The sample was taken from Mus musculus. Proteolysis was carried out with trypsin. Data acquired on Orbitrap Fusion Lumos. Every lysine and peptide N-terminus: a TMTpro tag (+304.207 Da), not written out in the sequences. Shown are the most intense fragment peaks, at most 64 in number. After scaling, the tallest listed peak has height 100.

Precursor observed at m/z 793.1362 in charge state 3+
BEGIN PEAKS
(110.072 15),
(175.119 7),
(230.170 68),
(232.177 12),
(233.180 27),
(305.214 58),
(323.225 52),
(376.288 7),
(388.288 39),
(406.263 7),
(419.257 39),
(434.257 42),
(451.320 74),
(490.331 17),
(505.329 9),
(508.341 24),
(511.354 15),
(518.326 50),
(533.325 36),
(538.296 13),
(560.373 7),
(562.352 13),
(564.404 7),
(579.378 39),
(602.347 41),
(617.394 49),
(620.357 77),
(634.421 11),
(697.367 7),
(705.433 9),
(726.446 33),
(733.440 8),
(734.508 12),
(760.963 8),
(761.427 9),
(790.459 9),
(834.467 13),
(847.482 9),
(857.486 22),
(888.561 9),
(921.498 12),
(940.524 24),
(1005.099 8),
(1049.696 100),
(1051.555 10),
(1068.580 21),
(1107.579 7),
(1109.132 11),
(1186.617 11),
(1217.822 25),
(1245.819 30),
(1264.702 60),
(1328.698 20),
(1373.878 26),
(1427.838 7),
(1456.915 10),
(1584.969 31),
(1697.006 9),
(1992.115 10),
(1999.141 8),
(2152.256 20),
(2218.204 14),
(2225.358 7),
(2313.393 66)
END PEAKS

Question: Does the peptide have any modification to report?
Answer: Yes, report oxidation on M8.

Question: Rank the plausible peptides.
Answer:
1. NVVKPVQM[Oxidation]MFQK - 99%

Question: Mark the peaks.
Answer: 305.214 (intact tag); 419.257 (b1); 451.320 (y1); 490.331 (a2); 518.326 (b2); 562.352 (y2-NH3); 579.378 (y2); 617.394 (b3); 726.446 (y3); 760.963 (b8^2); 857.486 (y4); 940.524 (y5-CH4SO); 1049.696 (b4); 1068.580 (y6-CH4SO); 1217.822 (a6); 1245.819 (b6); 1264.702 (y8-CH4SO); 1328.698 (y8); 1373.878 (b7); 1456.915 (b8-CH4SO); 1697.006 (y9-CH4SO)

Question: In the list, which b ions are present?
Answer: b1, b2, b3, b4, b6, b7 and b8.

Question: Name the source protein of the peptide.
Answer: OTTMUSG00000000712 protein (Serpinb6d, Q3UWK8), residues 194 to 205.

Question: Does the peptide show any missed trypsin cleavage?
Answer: Missed sites: 0.